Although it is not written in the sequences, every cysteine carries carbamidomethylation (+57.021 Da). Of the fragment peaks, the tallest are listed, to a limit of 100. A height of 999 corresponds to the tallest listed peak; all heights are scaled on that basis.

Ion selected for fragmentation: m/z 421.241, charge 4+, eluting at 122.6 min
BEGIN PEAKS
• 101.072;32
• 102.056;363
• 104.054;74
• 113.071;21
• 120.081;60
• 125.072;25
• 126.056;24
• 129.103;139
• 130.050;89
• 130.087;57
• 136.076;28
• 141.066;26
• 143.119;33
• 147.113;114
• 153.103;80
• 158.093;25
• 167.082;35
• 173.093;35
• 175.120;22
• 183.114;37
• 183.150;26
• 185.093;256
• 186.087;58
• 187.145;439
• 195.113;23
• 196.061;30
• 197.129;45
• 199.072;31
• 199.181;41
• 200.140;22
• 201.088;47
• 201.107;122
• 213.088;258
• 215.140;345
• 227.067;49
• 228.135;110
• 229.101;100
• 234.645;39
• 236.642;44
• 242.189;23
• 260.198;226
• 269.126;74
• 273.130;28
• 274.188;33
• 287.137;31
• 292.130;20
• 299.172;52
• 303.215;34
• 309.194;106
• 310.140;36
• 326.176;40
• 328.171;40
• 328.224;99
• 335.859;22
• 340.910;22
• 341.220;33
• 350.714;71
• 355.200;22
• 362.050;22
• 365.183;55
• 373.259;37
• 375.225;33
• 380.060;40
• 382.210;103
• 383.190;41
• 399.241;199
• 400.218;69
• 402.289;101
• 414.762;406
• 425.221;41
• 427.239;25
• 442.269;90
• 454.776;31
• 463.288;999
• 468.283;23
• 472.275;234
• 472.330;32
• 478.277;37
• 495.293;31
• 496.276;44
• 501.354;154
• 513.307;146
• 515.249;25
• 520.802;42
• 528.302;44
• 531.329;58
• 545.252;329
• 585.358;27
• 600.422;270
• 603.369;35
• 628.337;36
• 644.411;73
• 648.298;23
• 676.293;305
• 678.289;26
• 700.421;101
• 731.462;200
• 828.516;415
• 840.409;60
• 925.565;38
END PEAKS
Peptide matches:
- TLINAEDPPMVVVRK 0.99
Calculated mass: 1680.9233 Da
Taxon: Homo sapiens
Stretches of unproven order: T1-L2
Fragment annotation: 147.11 = y1 | 303.22 = y2 | 402.29 = y3 | 501.35 = y4 | 600.42 = y5 | 731.46 = y6 | 828.52 = y7 | 414.76 = y7++ | 925.57 = y8 | 463.29 = y8++ | 309.19 = y8+++ | 520.80 = y9++ | 215.14 = b2 | 328.22 = b3 | 442.27 = b4 | 513.31 = b5 | 129.10 = y1-H2O | 130.09 = y1-NH3 | 454.78 = y8-NH3++ | 197.13 = b2-H2O | 495.29 = b5-H2O | 496.28 = b5-NH3 | 187.15 = a2 | 158.09 = int NA-CO | 173.09 = int AE-CO | 185.09 = int DP-CO | 186.09 = int NA | 195.11 = int PP | 200.14 = int IN-CO | 201.09 = int AE | 201.11 = int PM-CO | 213.09 = int DP | 228.14 = int IN | 229.10 = int PM | 299.17 = int INA | 310.14 = int DPP | 328.17 = int PMV | 341.22 = int LIN | 425.22 = int PPMV | 427.24 = int PMVV | 102.06 = imm E | 104.05 = imm M

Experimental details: Species of origin: Homo sapiens. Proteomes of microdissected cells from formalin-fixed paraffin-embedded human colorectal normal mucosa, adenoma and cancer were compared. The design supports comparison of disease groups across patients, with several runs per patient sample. Sample conditions: material: colorectal tissue, microdissected cells (FFPE); clinical group: adenoma. enzyme=trypsin. Note that fragmentation was by HCD.